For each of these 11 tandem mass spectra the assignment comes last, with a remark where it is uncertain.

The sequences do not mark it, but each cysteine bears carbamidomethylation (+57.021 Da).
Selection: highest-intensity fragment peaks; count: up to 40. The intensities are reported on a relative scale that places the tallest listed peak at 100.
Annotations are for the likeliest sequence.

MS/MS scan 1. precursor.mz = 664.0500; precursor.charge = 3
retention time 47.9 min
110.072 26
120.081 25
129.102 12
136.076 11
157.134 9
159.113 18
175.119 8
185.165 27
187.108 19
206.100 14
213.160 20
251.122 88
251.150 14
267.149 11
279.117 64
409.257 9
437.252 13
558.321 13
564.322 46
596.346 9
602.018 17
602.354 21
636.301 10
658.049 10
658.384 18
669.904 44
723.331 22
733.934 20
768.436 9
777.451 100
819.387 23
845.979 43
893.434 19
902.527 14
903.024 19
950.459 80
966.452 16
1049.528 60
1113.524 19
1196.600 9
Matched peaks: 175.12 (y1) | 669.90 (y12²⁺) | 733.93 (y13²⁺) | 777.45 (y14²⁺) | 845.98 (y15²⁺) | 564.32 (y15³⁺) | 902.53 (y16²⁺) | 602.02 (y16³⁺) | 187.11 (b2) | 437.25 (b4) | 159.11 (a2) | 409.26 (a4) | 658.05 (precursor-H2O³⁺) | 110.07 (immonium H) | 602.35 (y16³⁺ isotope) | 658.38 (precursor-H2O³⁺ isotope) | 903.02 (y16²⁺ isotope)
Best candidate: SVLHSQPIVSIRVWGVGR
Confidence: 0.90
Next best: n/a

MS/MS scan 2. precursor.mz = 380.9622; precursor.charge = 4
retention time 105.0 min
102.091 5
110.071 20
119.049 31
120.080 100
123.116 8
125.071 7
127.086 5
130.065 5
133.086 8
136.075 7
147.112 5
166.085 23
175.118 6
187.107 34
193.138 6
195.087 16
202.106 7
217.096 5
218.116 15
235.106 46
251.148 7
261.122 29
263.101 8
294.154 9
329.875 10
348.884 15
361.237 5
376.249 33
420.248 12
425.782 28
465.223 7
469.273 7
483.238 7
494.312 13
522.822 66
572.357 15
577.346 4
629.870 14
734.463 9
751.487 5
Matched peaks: 175.12 (y1) | 751.49 (y6) | 376.25 (y6²⁺) | 425.78 (y7²⁺) | 494.31 (y8²⁺) | 329.88 (y8³⁺) | 522.82 (y9²⁺) | 348.88 (y9³⁺) | 572.36 (y10²⁺) | 629.87 (y11²⁺) | 420.25 (y11³⁺) | 469.27 (y12³⁺) | 263.10 (b2) | 734.46 (y6-NH3) | 235.11 (a2) | 195.09 (int(GH)) | 294.15 (int(VGH)) | 110.07 (immonium H) | 120.08 (immonium F)
Best candidate: N[+0.9840]FDVGHVPIRLPR
Confidence: 0.99
Next best: n/a

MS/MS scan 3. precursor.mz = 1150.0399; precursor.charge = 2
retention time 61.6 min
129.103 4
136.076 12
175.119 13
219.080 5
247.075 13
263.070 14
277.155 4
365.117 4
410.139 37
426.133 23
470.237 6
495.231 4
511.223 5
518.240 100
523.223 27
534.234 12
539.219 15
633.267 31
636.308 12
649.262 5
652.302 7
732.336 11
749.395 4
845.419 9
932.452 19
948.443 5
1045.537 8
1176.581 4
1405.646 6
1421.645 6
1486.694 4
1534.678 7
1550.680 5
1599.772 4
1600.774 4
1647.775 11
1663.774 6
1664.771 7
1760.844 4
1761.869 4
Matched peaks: 175.12 (y1) | 518.24 (y4) | 633.27 (y5) | 732.34 (y6) | 845.42 (y7) | 932.45 (y8) | 1045.54 (y9) | 1421.65 (y12) | 1550.68 (y13) | 1663.77 (y14) | 247.08 (b2) | 410.14 (b3) | 523.22 (b4) | 636.31 (b5) | 749.40 (b6) | 1486.69 (y13-CH4SO) | 1599.77 (y14-CH4SO) | 219.08 (a2) | 495.23 (a4) | 263.07 (int(DM[+15.9949])) | 277.16 (int(YL)) | 136.08 (immonium Y) | 1600.77 (y14-CH4SO isotope) | 1664.77 (y14 isotope)
Best candidate: DMYLILENDM[+15.9949]LSLVDPMDR
Confidence: 0.60
Next best: DM[+15.9949]YLILENDMLSLVDPMDR, probability 0.35

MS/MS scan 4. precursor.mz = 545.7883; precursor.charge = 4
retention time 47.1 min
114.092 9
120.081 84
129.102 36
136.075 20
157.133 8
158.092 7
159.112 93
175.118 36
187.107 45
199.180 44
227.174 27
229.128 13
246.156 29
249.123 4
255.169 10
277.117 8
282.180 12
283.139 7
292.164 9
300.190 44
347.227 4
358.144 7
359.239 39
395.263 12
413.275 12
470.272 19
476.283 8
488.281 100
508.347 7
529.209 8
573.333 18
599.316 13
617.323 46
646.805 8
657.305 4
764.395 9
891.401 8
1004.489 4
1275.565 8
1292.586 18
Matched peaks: 175.12 (y1) | 246.16 (y2) | 359.24 (y3) | 488.28 (y4) | 617.32 (y5) | 764.40 (y6) | 1292.59 (y11) | 187.11 (b2) | 300.19 (b3) | 413.28 (b4) | 158.09 (y1-NH3) | 229.13 (y2-NH3) | 470.27 (y4-H2O) | 599.32 (y5-H2O) | 1275.57 (y11-NH3) | 282.18 (b3-H2O) | 395.26 (b4-H2O) | 508.35 (b5-H2O) | 159.11 (a2) | 199.18 (int(LL-CO)) | 227.17 (int(LL)) | 249.12 (int(FE-CO)) | 277.12 (int(FE)) | 292.16 (int(YK)) | 358.14 (int(PME)) | 476.28 (int(LAYK)) | 529.21 (int(PMEGN)) | 120.08 (immonium F) | 136.08 (immonium Y)
Best candidate: SVLLLAYKPMEGNFEEIAR
Confidence: 0.99
Next best: n/a

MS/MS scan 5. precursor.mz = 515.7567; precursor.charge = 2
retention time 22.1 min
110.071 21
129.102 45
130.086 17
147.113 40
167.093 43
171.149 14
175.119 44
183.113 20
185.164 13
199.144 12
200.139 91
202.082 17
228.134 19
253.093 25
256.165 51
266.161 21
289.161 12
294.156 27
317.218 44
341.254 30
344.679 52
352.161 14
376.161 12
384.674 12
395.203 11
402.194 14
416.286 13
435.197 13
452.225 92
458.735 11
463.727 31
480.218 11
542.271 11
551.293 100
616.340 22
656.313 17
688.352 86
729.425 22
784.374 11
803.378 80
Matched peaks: 175.12 (y1) | 289.16 (y2) | 452.23 (y3) | 551.29 (y4) | 688.35 (y5) | 344.68 (y5²⁺) | 803.38 (y6) | 402.19 (y6²⁺) | 458.74 (y7²⁺) | 228.13 (b2) | 480.22 (b4) | 435.20 (y3-NH3) | 200.14 (a2) | 253.09 (int(DH)) | 352.16 (int(DHV)) | 110.07 (immonium H)
Best candidate: NLDHVYNR
Confidence: 0.99
Next best: n/a

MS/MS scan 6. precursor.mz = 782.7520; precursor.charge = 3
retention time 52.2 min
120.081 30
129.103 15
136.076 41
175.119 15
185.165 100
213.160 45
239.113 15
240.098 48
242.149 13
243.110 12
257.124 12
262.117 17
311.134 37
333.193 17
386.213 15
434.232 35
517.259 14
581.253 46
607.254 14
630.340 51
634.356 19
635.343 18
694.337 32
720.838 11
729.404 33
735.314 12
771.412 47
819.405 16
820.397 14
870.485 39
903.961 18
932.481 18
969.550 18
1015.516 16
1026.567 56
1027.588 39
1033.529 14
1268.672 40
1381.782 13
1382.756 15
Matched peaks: 333.19 (y2) | 434.23 (y3) | 634.36 (y5) | 771.41 (y6) | 386.21 (y6²⁺) | 870.49 (y7) | 969.55 (y8) | 1026.57 (y9) | 1268.67 (y11) | 1381.78 (y12) | 213.16 (b2) | 129.10 (y1-H2O) | 185.17 (a2) | 242.15 (int(LQ)) | 243.11 (int(NQ)) | 257.12 (int(QQ)) | 262.12 (int(FN)) | 120.08 (immonium F) | 136.08 (immonium Y)
Best candidate: VLQQAFNYLNQGVVHSITWK with an M+1 precursor
Confidence: 0.90
Next best: n/a

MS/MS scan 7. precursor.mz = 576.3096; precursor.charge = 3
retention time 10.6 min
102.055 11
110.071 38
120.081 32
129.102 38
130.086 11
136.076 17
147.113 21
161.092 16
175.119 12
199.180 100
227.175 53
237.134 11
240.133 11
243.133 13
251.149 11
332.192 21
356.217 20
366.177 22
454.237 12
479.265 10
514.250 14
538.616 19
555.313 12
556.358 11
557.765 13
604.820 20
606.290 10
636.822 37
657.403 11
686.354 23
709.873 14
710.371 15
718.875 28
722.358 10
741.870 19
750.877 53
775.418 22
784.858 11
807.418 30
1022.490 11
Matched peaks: 147.11 (y1) | 332.19 (y3) | 454.24 (y8²⁺) | 1022.49 (y9) | 636.82 (y11²⁺) | 686.35 (y12²⁺) | 750.88 (y13²⁺) | 807.42 (y14²⁺) | 538.62 (y14³⁺) | 227.18 (b2) | 356.22 (b3) | 129.10 (y1-H2O) | 130.09 (y1-NH3) | 604.82 (y11-CH4SO²⁺) | 718.88 (y13-CH4SO²⁺) | 741.87 (y13-H2O²⁺) | 775.42 (y14-CH4SO²⁺) | 199.18 (a2) | 237.13 (int(VH)) | 243.13 (int(LE)) | 251.15 (int(HI)) | 366.18 (int(EVH)) | 102.06 (immonium E) | 110.07 (immonium H)
Best candidate: ILEVHIDKGM[+15.9949]KDGQK
Confidence: 0.98
Next best: n/a

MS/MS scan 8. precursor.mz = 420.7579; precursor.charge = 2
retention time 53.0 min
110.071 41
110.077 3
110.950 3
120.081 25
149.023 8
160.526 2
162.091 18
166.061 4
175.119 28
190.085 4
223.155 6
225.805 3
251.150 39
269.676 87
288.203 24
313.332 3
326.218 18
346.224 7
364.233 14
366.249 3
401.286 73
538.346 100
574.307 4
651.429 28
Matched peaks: 175.12 (y1) | 288.20 (y2) | 401.29 (y3) | 538.35 (y4) | 269.68 (y4²⁺) | 651.43 (y5) | 326.22 (y5²⁺) | 190.09 (b1) | 162.09 (a1) | 223.16 (int(IH-CO)) | 251.15 (int(IH)) | 364.23 (int(IHL)) | 110.07 (immonium H) | 120.08 (immonium F)
Best candidate: [+42.0106]-FIHLLR
Confidence: 0.98
Next best: n/a

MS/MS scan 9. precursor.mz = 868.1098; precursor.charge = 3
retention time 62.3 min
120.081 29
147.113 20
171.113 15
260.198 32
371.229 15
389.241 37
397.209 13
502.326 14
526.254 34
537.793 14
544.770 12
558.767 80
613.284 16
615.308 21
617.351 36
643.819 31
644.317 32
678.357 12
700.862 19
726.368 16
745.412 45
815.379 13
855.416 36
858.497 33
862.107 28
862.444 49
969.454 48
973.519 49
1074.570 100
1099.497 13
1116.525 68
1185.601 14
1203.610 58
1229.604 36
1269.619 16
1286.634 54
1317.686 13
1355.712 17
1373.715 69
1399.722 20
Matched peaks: 147.11 (y1) | 260.20 (y2) | 389.24 (y3) | 502.33 (y4) | 617.35 (y5) | 745.41 (y6) | 858.50 (y7) | 973.52 (y8) | 1074.57 (y9) | 537.79 (y9²⁺) | 1203.61 (y10) | 1373.72 (y12) | 397.21 (b4) | 526.25 (b5) | 613.28 (b6) | 726.37 (b7) | 855.42 (b8) | 969.45 (b9) | 1116.53 (b10) | 1229.60 (b11) | 1286.63 (b12) | 1399.72 (b13) | 371.23 (y3-H2O) | 1185.60 (y10-H2O) | 1355.71 (y12-H2O) | 678.36 (y12-H2O²⁺) | 1099.50 (b10-NH3) | 1269.62 (b12-NH3) | 862.11 (precursor-H2O³⁺) | 862.44 (precursor-NH3³⁺) | 171.11 (int(VA)) | 120.08 (immonium F)
Best candidate: PEVAESLENFLGLETDLQDLELK
Confidence: 0.99
Next best: n/a

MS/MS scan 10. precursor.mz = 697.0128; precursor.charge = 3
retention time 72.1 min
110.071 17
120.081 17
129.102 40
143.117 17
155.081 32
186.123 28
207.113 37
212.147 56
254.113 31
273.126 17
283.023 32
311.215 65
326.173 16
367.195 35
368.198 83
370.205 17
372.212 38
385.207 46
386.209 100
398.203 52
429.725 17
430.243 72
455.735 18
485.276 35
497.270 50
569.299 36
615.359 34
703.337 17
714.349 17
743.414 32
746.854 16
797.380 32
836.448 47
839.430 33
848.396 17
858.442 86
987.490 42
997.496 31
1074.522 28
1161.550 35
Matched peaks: 430.24 (y3) | 615.36 (y5) | 743.41 (y7) | 372.21 (y7²⁺) | 858.44 (y8) | 429.73 (y8²⁺) | 987.49 (y9) | 1074.52 (y10) | 1161.55 (y11) | 155.08 (b2) | 398.20 (b5) | 497.27 (b6) | 129.10 (y1-H2O) | 207.11 (y3-NH3²⁺) | 839.43 (b10-H2O) | 997.50 (b12-H2O) | 370.21 (a5) | 186.12 (int(GK))
Best candidate: PGSGVVTASTASSEN[+0.9840]GAGKPWK
Confidence: 0.90
Next best: n/a

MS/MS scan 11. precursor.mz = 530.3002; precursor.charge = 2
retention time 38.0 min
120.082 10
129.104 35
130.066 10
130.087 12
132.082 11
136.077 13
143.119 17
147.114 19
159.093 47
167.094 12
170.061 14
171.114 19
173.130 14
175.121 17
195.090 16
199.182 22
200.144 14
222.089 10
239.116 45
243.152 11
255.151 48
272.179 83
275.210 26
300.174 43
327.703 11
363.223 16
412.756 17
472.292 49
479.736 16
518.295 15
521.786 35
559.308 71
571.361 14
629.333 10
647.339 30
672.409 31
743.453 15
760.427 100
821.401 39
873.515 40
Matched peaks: 147.11 (y1) | 275.21 (y2) | 518.30 (y4) | 647.34 (y5) | 760.43 (y6) | 873.52 (y7) | 300.17 (b2) | 129.10 (y1-H2O) | 130.09 (y1-NH3) | 629.33 (y5-H2O) | 272.18 (a2) | 521.79 (precursor-NH3²⁺) | 159.09 (immonium W)
Best candidate: WLIEQDKK
Confidence: 0.99
Next best: n/a

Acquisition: The analysed material came from Homo sapiens. The proteins underwent trypsin digestion. Tandem mass spectra were obtained by HCD.